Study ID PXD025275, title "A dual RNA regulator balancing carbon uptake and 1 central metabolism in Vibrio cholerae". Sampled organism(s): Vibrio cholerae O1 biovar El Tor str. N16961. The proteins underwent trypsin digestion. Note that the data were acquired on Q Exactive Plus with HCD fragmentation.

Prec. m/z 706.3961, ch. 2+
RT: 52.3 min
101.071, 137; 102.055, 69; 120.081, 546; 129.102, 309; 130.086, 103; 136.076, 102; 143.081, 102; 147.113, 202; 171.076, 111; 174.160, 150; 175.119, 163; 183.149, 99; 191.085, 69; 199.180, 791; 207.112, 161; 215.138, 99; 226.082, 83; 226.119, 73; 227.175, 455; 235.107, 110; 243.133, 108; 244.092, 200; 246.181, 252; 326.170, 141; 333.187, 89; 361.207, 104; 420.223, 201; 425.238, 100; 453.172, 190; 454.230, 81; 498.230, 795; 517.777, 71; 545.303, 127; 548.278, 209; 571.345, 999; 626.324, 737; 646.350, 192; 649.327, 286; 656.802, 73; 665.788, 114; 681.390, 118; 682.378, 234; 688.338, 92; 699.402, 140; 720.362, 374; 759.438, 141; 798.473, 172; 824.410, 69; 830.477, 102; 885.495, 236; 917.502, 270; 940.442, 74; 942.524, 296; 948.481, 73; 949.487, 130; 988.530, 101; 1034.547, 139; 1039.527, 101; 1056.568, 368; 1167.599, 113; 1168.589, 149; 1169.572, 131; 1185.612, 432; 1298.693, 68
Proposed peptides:
* ILENGSVQPLDVK [0.99]
Modified residues: none
Chemical formula: C62H106N16O21
Intensity explained: 52%
Cleavages seen: 11 of 12
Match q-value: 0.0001
From protein: Co-chaperonin GroES 1 (groES1, Q9KNR6)
Residues: 48-60
Taxon: Vibrio cholerae
Neutral mass: 1410.778 Da
Order not shown by the fragments: P9-L10
Peak annotations:
- imm Q, 101.071
- imm E, 102.055
- y1-H2O, 129.102
- y1-NH3, 130.086
- y1, 147.113
- a2, 199.180
- int. LE-CO, 215.138
- int. EN-H2O, 226.082
- int. QP, 226.119
- b2, 227.175
- int. LE, 243.133
- int. EN, 244.092
- y2, 246.181
- int. PLD, 326.170
- y3, 361.207
- int. PLDV, 425.238
- int. QPLD, 454.230
- y5, 571.345
- y6-H2O, 681.390
- y6-NH3, 682.378
- y6, 699.402
- y7, 798.473
- b8-NH3, 824.410
- y8, 885.495
- y9, 942.524
- b10-NH3, 1034.547
- y10, 1056.568
- y11-H2O, 1167.599
- y11-NH3, 1168.589
- y11, 1185.612
- y12, 1298.693